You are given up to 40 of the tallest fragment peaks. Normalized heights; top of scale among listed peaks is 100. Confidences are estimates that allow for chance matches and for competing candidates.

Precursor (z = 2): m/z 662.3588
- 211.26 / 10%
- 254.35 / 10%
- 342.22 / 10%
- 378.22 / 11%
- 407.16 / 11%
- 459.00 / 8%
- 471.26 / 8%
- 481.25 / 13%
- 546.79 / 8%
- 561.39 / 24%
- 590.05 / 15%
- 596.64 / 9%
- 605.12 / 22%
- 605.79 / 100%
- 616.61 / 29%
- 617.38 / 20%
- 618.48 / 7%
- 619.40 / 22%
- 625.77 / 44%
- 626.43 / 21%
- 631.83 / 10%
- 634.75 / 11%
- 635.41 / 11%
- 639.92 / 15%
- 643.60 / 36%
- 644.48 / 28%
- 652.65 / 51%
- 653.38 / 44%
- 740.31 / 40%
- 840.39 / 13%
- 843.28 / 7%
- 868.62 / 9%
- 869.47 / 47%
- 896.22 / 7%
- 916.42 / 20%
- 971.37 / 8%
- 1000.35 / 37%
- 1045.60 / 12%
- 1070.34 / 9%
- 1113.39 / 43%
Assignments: 254.35 y2+ +TK[+6.0201]; 481.25 y4+ +QV; 740.31 y6+ +C[+57.0215]V; 869.47 y7+ +E; 1000.35 y8+ +M; 1113.39 y9+ +L; 605.79 y10++ +P; 211.26 b2+ +LP; 843.28 b7+; 971.37 b8+ +Q; 1070.34 b9+ +V; 653.38 prec-H2O++
Peptide call: LPLMEC[+57.0215]VQVTK[+6.0201]
ID confidence: 0.99
Competing matches: none close
Mods: carbamidomethylation on C6 and a heavy SILAC label on K11
Theoretical neutral mass: 1322.7034 Da
Precursor error: -0.2 ppm
Intensity explained: 43%
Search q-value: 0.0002

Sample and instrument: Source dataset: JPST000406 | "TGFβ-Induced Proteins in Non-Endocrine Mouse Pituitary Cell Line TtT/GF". Organism: Mus musculus. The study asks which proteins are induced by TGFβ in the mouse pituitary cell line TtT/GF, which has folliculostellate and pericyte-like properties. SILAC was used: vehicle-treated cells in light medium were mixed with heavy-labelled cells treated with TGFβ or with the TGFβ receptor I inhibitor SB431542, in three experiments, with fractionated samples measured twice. Sample conditions: strain: TtT/GF; material: cultured cells; silac mix: vehicle (light) and SB431542 TGFβ receptor I inhibitor (heavy); fraction: fraction 10. The proteins were cleaved with trypsin. Acquisition was done on LTQ Orbitrap. Expect fragment mass errors of up to 0.5 m/z.